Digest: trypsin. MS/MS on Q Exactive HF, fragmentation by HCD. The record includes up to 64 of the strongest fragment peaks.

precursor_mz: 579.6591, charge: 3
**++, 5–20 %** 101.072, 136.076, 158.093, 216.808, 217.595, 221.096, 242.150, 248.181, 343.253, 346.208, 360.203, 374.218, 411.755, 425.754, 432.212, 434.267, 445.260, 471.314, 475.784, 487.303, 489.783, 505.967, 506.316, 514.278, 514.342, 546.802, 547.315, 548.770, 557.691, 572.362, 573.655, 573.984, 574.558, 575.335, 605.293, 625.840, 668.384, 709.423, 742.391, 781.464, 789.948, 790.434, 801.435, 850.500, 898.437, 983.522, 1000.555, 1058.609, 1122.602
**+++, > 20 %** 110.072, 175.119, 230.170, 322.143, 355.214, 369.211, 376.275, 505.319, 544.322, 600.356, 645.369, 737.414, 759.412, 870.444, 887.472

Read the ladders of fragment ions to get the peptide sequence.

With a charge of 3+, the precursor at m/z 579.6591 amounts to 1735.955 Da as a neutral molecule.

The y ladder begins at 19.018 (water plus a proton) and is read from the C-terminus:
y1 175.119: +156.101 = R
y3 374.218: +199.099 = a gap, perhaps A + Q
y4 487.303: +113.085 = L/I
y5 544.322: +57.019 = G
y6 645.369: +101.047 = T
y7 759.412: +114.043 = N
y8 887.472: +128.060 = Q
y9 1000.555: +113.083 = L/I
The last y ion falls 736.41 short of MH+, which corresponds to residues not identified by this step

b ions read from the N-terminal end; the starting point is a proton (1.007):
b1 343.253: +342.246 = L/I with the terminal +229.16
b2 471.314: +128.061 = Q
b3 600.356: +129.042 = E
b4 737.414: +137.058 = H
b5 850.500: +113.086 = L/I

That gives (tmt)-LQEHLQNTGL<199.099>R; these steps do not settle the rest. Read L as L or I.

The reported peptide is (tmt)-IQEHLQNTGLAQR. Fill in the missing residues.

AQ weighs 199.096, for the gap of 199.099.
Peptide mass: 1735.953 Da (calculated).

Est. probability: 0.99
Explained peaks: 101.07 (imm(Q)) | 110.07 (imm(H)) | 158.09 (y1-NH3) | 175.12 (y1) | 230.17 (tag ion) | 242.15 (LQ internal) | 343.25 (b1) | 360.20 (b4-H2O++) | 369.21 (b4++) | 374.22 (y3) | 425.75 (b5++) | 471.31 (b2) | 487.30 (y4) | 489.78 (b6++) | 544.32 (y5) | 546.80 (b7++) | 572.36 (a3) | 573.66 (precursor-H2O+++) | 573.98 (precursor-NH3+++) | 600.36 (b3) | 625.84 (b9++) | 645.37 (y6) | 709.42 (a4) | 737.41 (b4) | 742.39 (y7-NH3) | 759.41 (y7) | 850.50 (b5) | 870.44 (y8-NH3) | 887.47 (y8) | 983.52 (y9-NH3) | 1000.56 (y9)